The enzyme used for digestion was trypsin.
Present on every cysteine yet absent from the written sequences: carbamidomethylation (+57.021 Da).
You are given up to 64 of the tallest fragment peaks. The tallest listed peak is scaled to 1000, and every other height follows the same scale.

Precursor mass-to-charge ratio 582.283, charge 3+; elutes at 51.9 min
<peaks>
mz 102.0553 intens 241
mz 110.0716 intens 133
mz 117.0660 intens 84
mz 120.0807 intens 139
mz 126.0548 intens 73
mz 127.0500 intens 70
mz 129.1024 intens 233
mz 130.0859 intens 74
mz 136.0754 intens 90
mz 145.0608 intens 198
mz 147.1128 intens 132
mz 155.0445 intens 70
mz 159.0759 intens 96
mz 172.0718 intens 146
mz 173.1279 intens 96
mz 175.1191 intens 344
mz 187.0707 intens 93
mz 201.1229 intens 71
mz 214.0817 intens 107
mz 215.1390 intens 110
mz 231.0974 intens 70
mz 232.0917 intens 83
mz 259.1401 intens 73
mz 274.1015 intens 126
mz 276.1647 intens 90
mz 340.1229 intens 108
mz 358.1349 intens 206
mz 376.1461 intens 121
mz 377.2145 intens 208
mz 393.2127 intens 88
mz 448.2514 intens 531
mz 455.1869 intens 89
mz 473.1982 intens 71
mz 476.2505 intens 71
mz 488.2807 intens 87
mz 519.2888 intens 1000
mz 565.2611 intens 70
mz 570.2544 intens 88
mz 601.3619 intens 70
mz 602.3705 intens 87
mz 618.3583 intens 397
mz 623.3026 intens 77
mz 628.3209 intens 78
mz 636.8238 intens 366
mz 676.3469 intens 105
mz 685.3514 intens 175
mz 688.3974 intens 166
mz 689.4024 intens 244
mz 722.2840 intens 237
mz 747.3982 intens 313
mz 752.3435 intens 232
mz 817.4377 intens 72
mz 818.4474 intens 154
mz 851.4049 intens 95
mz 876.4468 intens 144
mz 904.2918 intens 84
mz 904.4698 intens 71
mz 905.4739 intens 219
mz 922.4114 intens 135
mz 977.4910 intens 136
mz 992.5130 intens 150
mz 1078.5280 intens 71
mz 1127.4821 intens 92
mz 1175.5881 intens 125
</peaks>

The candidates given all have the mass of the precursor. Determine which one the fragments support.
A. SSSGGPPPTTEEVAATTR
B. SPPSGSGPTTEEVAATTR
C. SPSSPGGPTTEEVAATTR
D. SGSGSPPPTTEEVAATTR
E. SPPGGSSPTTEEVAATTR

D, sequence SGSGSPPPTTEEVAATTR. Match counts for b and y ions: 17 for A, 13 for B, 13 for C, 19 for D and 13 for E.

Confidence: secure
Matched peaks:
519.29 y5
448.25 y4
618.36 y6
636.82 y12 2+
175.12 y1
747.40 y7
102.06 Imm-E
377.21 y3
358.13 b5-H2O
145.06 b2
685.35 y13 2+
876.45 y8
977.49 y9
1175.59 y11
376.15 b5
214.08 b3-H2O
676.35 y13-H2O 2+
1127.48 b12
276.16 y2
455.19 b6-H2O
570.25 b7
393.21 internal-PPPT
117.07 a2
232.09 b3
623.30 internal-PPPTTE
259.14 y2-NH3
473.20 b6
1078.53 y10
127.05 b2-H2O
231.10 internal-TE
Looks chimeric with: GNSSESIEAIR, charge 2, m/z 581.79; its peaks: b2 172.07, y4 488.28, y6 688.40, y7 817.44, y8 904.47